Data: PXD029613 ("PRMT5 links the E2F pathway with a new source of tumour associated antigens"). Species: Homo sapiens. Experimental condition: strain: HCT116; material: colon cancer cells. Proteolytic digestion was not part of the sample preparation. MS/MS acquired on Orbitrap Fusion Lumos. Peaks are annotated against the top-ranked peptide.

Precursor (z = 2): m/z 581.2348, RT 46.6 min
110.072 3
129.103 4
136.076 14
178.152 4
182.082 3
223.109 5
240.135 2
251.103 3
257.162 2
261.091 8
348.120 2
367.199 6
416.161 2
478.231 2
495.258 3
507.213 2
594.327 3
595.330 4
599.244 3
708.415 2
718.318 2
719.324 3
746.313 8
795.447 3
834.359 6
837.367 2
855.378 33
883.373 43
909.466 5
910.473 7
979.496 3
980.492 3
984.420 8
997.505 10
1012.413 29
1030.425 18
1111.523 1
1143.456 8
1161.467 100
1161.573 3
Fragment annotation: y_3 416.161 | y_6 834.359 | b_5 599.244 | b_6 746.313 | b_7 883.373 | b_8 1012.413 | y_2-H2O 261.091 | a_6 718.318 | a_7 855.378 | a_8 984.420 | precursor 1161.467 | immonium H 110.072
Leading candidate: (pyro)-QTDDRFHEM (confidence 99%)
Elemental formula: C48H68N14O18S
Theoretical neutral mass: 1160.4557 Da
Precursor error: -0.5 ppm
Matched intensity: 66%
Bond coverage: 5 of 8
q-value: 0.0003
Protein match: E3 ubiquitin-protein ligase TRAF7 (TRAF7, Q6Q0C0)
Taxon: Homo sapiens
Order not fixed by the main ion series: Q1-D3, D4-R5
Likely interfering peptide: YSDSLVQKGY (2+), giving y_1 182.082 | b_2 251.103 | y_3 367.199 | y_4 495.258 | y_5 594.327 | y_8 909.466